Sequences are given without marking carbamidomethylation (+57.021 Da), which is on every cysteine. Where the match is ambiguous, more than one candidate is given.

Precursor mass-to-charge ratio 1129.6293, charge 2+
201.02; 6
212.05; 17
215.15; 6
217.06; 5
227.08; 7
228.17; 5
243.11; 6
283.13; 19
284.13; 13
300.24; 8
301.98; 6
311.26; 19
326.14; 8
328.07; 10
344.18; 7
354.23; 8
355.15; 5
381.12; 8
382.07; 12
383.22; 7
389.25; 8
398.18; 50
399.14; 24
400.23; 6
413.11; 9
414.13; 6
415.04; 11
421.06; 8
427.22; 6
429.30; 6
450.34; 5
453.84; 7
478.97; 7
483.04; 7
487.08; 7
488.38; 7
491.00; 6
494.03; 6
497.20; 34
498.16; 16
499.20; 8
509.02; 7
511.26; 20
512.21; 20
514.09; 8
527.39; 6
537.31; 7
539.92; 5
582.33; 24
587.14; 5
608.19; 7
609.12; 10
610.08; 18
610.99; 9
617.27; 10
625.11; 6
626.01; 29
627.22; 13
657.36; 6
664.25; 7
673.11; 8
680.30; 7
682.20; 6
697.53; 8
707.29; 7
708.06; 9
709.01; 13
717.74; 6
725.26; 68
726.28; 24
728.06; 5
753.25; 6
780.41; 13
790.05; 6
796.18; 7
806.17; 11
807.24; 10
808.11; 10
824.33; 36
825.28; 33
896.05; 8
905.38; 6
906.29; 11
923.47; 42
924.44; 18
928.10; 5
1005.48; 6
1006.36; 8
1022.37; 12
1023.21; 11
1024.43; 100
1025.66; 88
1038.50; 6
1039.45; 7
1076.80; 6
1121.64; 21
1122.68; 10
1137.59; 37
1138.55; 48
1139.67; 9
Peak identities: 1024.43 y8 | 725.26 b7 | 923.47 b9 | 1137.59 y9 | 824.33 b8 | 497.20 b5 | 582.33 a6 | 726.28 b7 M+1 | 1121.64 b11 | 311.26 b3 | 283.13 a3 | 924.44 b9 M+1 | 610.08 b6 or y10-18(2+) | 780.41 y6 | 382.07 b4 | 1022.37 b10 | 806.17 b8-18 | 906.29 b9-17 | 617.27 y5 | 1122.68 b11 M+1 | 389.25 y3 | 354.23 a4 | 488.38 y4 | 707.29 b7-18 | 1005.48 b10-17 | 905.38 b9-18
Hits:
- VPNADIDVVVVIPFYEVLTR: high, 99%
Mods: none
Elemental formula: C106H168N24O30
Calculated monoisotopic mass: 2257.2358 Da
Error: +3.6 ppm
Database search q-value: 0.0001
Taxon: Bacillus subtilis
Observed mass: 2257.244 Da

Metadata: The sample was prepared from Bacillus subtilis subsp. subtilis NCIB 3610 = ATCC 6051 = DSM 10. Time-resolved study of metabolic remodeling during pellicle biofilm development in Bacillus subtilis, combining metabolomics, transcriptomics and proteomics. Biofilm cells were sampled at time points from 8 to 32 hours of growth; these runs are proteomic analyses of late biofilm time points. Proteins were subjected to digestion with trypsin. Fragmentation method: HCD. MS2 resolution: low (0.5 m/z tolerance).